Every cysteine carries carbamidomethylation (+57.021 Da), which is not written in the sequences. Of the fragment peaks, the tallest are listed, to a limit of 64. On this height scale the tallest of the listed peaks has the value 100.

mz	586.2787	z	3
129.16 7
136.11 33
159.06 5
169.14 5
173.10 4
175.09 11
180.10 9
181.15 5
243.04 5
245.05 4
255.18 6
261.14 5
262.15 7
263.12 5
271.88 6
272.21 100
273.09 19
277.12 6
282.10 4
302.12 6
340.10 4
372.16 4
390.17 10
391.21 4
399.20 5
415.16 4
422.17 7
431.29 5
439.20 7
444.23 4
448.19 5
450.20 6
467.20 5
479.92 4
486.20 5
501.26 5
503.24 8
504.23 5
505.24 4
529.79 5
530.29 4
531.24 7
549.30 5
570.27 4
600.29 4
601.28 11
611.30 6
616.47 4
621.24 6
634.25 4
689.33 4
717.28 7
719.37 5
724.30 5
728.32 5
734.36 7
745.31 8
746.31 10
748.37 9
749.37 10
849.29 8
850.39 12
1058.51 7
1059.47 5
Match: LM[Oxidation]ELNQYTFDVDPR - 0.99
Mods: oxidation on M2 | Elemental formula: C77H117N19O26S | Calculated monoisotopic mass: 1755.8138 Da | Precursor error: +0.3 ppm | Bonds covered: 9 of 13 | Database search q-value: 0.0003 | Protein's organism: Trichodesmium erythraeum | Precursor neutral mass: 1755.814 Da | Order taken from the database: L1-M2, N5-Q6, D10-D12
What each peak is:
- imm. Y, 136.11
- y1, 175.09
- y2-NH3, 255.18
- b2, 261.14
- y2, 272.21
- b3-H2O, 372.16
- b3, 390.17
- b4, 503.24
- b5-NH3, 600.29
- y5, 601.28
- b6-NH3, 728.32
- b6, 745.31
- y6, 748.37
- y7, 849.29

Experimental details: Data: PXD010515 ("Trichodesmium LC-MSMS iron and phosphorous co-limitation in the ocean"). The sample was prepared from Trichodesmium erythraeum IMS101. Conditions of this sample: strain: IMS101. The protease used was trypsin. Run on Orbitrap Fusion. Fragment tolerance: 0.5 m/z.